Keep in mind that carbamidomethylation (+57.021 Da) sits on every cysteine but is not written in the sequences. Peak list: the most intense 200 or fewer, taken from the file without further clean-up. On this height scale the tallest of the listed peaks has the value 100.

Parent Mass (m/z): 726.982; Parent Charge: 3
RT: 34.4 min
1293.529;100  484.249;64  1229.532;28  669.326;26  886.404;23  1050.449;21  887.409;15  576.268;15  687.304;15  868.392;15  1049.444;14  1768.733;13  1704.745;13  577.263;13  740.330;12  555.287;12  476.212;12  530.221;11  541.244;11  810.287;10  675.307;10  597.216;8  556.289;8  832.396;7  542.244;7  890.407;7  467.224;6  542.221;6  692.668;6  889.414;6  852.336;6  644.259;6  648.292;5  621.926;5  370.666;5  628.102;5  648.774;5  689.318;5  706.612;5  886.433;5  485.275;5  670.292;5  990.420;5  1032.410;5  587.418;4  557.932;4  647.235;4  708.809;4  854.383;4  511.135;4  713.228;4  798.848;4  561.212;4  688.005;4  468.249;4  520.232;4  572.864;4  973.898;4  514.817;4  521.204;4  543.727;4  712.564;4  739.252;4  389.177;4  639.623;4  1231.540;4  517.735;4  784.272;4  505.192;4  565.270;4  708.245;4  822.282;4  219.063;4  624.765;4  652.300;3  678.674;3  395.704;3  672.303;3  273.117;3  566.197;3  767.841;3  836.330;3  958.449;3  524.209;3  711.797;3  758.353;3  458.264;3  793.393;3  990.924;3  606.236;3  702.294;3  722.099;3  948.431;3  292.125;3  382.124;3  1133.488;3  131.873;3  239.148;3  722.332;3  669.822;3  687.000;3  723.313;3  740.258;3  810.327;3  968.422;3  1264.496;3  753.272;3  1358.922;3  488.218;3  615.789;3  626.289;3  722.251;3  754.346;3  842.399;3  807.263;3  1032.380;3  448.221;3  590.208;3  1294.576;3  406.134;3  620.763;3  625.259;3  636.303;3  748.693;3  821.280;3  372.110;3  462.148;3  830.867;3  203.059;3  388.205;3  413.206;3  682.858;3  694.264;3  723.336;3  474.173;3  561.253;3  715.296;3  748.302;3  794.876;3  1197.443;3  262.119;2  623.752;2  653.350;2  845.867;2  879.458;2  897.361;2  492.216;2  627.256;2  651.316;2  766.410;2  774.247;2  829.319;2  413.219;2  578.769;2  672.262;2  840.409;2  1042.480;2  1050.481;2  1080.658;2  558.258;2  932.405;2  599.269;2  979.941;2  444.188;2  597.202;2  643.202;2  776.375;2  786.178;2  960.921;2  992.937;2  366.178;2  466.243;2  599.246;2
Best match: QAPNPSYQPM(+15.99)CGYNAPPDR [high, 99%]
PTMs: oxidation on M10
Formula: C92H135N27O31S2
Theoretical neutral mass: 2177.9259 Da
Share of listed intensity explained: 44%
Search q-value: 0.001
Precursor neutral mass: 2177.924 Da
Residues the ladder does not order: Q1-A2, P3-N4, P5-Y7, P9-M10, P16-R19
What each peak is: 273.117 -> y2-NH3+, 462.148 -> int(PM(+15.99)CG), 466.243 -> y4-H2O+, 467.224 -> y4-NH3+, 476.212 -> int(PSYQ), 484.249 -> y4+, 555.287 -> y5+, 556.289 -> y5+ isotope, 651.316 -> y6-H2O+, 652.300 -> y6-NH3+, 669.326 -> y6+, 687.304 -> int(PNPSYQ), 702.294 -> y12-H2O++, 739.252 -> int(PM(+15.99)CGYN), 740.258 -> int(PM(+15.99)CGYN) isotope, 740.330 -> b7-H2O+, 758.353 -> b7+, 832.396 -> y7+, 868.392 -> b8-H2O+, 886.404 -> b8+, 887.409 -> b8+ isotope, 889.414 -> y8+, 990.420 -> y17++, 990.924 -> y17++ isotope, 1032.410 -> y9-NH3+, 1049.444 -> y9+, 1229.532 -> y11-CH4SO+, 1293.529 -> y11+, 1704.745 -> y15-CH4SO+, 1768.733 -> y15+

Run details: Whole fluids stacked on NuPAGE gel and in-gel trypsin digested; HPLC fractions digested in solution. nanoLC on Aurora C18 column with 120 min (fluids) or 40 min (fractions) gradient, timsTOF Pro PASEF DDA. Protease for the digest: trypsin. Instrument: timsTOF Pro.